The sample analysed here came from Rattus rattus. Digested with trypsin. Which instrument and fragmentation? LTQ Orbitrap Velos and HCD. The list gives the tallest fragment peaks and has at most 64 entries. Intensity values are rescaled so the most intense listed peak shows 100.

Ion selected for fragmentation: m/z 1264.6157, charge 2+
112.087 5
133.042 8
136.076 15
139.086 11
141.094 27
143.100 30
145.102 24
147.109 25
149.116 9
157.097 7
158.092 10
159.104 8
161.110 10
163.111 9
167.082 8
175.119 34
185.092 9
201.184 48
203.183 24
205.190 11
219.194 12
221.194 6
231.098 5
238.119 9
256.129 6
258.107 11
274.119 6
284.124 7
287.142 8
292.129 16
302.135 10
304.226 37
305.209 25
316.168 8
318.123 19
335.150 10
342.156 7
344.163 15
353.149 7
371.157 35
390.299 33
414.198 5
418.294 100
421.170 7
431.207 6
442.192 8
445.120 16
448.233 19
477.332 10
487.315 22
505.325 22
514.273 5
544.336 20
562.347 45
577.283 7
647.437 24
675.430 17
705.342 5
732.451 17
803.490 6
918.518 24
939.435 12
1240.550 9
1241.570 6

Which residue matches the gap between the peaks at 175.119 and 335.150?
The difference is 160.031, which corresponds to cysteine (C) with carbamidomethylation, residue mass 160.031.

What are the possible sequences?
* [iTRAQ8plex]-LSGLGADPSADATEAYQELC[Carbamidomethyl]R: 0.99

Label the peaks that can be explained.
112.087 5 R-NH3 immonium
133.042 8 C(cam) immonium
136.076 15 Y immonium
139.086 11 unknown
141.094 27 unknown
143.100 30 unknown
145.102 24 unknown
147.109 25 unknown
149.116 9 unknown
157.097 7 internal-PS-CO
158.092 10 y1-NH3
159.104 8 unknown
161.110 10 unknown
163.111 9 unknown
167.082 8 internal-PS-H2O
175.119 34 y1
185.092 9 internal-PS
201.184 48 unknown
203.183 24 unknown
205.190 11 unknown
219.194 12 unknown
221.194 6 unknown
231.098 5 internal-TE
238.119 9 internal-PSA-H2O
256.129 6 internal-PSA
258.107 11 internal-QE
274.119 6 internal-LC[Carbamidomethyl]
284.124 7 internal-ADP
287.142 8 unknown
292.129 16 internal-YQ
302.135 10 internal-ATE
304.226 37 unknown
305.209 25 whole tag
316.168 8 unknown
318.123 19 y2-NH3
335.150 10 y2
342.156 7 unknown
344.163 15 unknown
353.149 7 unknown
371.157 35 internal-ADPS
390.299 33 a1
414.198 5 unknown
418.294 100 b1
421.170 7 internal-YQE
431.207 6 y3-NH3
442.192 8 internal-PSADA
445.120 16 unknown
448.233 19 y3
477.332 10 a2
487.315 22 b2-H2O
505.325 22 b2
514.273 5 unknown
544.336 20 b3-H2O
562.347 45 b3
577.283 7 y4
647.437 24 a4
675.430 17 b4
705.342 5 y5
732.451 17 b5
803.490 6 b6
918.518 24 b7
939.435 12 y7
1240.550 9 y10
1241.570 6 y10 M+1

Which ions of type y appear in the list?
y1, y2, y3, y4, y5, y7 and y10.